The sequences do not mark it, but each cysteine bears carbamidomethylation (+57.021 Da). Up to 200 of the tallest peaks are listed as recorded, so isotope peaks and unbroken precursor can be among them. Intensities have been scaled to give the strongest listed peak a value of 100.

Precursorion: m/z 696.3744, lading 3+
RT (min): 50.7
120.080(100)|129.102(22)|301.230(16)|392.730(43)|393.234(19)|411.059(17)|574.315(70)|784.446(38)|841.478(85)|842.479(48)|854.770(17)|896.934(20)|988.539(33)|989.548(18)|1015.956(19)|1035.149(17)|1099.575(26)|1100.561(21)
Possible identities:
  IKELDLSDNAFGPIGADALK 60%
  something else 40%
What each peak is: immonium F (120.080) | y1-H2O+ (129.102) | y8++ (392.730) | y8++ isotope (393.234) | y6+ (574.315) | y8+ (784.446) | y9+ (841.478) | y9+ isotope (842.479) | y10+ (988.539) | y10+ isotope (989.548) | b10+ (1099.575)

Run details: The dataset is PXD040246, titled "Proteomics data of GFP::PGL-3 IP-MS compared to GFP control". Species sampled: Caenorhabditis elegans. Sample conditions: material: embryos; treatment: heat stress (26 °C); extract: GFP-Trap immunoprecipitation. Proteolysis: trypsin. Measured on Orbitrap Exploris 480 (HCD).